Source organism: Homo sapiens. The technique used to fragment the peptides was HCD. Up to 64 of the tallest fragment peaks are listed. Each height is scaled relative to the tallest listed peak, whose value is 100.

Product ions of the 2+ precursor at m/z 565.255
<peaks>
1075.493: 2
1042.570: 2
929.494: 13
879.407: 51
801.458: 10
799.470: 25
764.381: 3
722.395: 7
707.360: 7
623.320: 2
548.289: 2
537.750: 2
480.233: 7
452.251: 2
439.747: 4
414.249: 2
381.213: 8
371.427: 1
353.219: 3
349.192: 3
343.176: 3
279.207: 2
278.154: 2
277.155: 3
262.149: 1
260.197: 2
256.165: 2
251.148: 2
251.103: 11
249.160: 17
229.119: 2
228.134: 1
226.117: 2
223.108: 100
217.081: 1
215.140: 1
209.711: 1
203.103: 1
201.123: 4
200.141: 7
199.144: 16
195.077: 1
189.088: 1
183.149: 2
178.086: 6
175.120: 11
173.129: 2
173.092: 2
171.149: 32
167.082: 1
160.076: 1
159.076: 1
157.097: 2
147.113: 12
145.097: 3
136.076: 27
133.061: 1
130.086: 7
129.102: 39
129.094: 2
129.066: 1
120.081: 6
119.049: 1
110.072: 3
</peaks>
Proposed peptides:
1) SYN(deam)GGAVMAMK - 99%
Calculated mass: 1128.4944 Da
Explained intensity: 54%
Bond coverage: 7 of 10
From protein: Proteasome subunit beta type-3 (PSMB3, P49720)
Position in protein: 5-15
Order taken from the database: S1-Y2, G5-V7
Interpreted peaks: int GA (129.07), y1-18 (129.10), y1-17 (130.09), imm Y (136.08), y1 (147.11), a2 (223.11), int GAV (228.13), b2 (251.10), y2 (278.15), y3 (349.19), y4 (480.23), y7 (707.36), y8 (764.38), y9 (879.41)